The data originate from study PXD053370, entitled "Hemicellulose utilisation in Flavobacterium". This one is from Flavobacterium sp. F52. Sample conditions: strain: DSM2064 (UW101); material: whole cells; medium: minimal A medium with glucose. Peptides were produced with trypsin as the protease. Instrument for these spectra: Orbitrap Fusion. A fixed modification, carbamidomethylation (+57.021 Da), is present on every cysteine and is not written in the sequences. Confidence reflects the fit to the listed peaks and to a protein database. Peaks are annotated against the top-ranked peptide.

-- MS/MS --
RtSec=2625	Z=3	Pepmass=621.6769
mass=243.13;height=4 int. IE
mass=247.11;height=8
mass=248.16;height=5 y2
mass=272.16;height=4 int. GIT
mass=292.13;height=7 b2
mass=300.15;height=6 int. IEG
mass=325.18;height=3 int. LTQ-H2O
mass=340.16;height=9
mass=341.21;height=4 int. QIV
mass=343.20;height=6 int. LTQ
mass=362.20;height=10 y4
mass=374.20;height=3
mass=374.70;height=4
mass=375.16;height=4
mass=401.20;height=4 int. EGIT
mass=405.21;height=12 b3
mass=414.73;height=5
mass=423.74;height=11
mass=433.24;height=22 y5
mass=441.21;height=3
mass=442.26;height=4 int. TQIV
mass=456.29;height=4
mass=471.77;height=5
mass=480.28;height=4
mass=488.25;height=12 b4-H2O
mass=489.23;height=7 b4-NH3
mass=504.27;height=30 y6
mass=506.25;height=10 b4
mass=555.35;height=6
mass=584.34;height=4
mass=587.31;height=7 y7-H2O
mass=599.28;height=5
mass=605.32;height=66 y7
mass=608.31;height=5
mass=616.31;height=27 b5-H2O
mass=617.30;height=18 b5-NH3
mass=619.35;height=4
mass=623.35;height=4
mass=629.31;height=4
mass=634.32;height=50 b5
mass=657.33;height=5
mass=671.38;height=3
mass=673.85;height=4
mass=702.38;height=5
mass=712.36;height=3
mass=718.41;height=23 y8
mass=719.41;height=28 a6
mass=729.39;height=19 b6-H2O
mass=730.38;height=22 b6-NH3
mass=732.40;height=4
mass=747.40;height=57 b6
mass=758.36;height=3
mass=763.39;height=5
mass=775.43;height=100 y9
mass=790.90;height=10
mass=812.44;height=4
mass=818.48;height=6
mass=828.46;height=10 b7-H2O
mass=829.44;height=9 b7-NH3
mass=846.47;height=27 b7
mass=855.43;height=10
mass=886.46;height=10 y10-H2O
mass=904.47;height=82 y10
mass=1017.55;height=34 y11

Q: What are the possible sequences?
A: QYLTQIVIEGITAAGGTK, probability 99%

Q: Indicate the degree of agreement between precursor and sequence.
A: The calculated m/z comes out at 621.6789, for an error of -3.2 ppm.